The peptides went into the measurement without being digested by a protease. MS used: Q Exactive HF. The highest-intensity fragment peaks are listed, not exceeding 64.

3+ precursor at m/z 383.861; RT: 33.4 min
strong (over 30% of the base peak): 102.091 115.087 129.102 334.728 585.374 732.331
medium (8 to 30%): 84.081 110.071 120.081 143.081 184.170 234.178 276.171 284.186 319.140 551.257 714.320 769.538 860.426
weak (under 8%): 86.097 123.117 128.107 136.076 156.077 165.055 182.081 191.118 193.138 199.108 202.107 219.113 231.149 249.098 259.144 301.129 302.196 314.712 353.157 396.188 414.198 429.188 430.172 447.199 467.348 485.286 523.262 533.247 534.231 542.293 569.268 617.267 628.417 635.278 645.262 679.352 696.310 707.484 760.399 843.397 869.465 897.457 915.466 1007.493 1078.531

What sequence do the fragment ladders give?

The 3+ precursor at m/z 383.861 corresponds to a neutral mass of 1148.561 Da.

Beginning at water plus a proton (19.018), read the y ions from the C-terminus:
y1 182.081: +163.063 = Y
y2 319.140: +137.059 = H
y3 447.199: +128.059 = Q
y4 534.231: +87.032 = S
y5 635.278: +101.047 = T
y6 732.331: +97.053 = P
y7 860.426: +128.095 = K
y8 1007.493: +147.067 = F
y9 1078.531: +71.038 = A
Step from the final y ion to the whole peptide (MH+): 71.04 = A

The peptide comes out as AAFKPTSQHY, calculated mass 1148.561 Da.

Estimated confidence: 99%
What each peak is: imm K-NH3 = 84.081, imm H = 110.071, a2 = 115.087, imm F = 120.081, imm Y = 136.076, b2 = 143.081, y1 = 182.081, y2-H2O = 301.129, y2 = 319.140, int(SQH) = 353.157, int(PTSQ) = 414.198, y3-H2O = 429.188, y3-NH3 = 430.172, y3 = 447.199, y4 = 534.231, int(PTSQH) = 551.257, y5-H2O = 617.267, y5 = 635.278, y6-H2O = 714.320, y6 = 732.331, y7-NH3 = 843.397, y7 = 860.426, y8 = 1007.493, y9 = 1078.531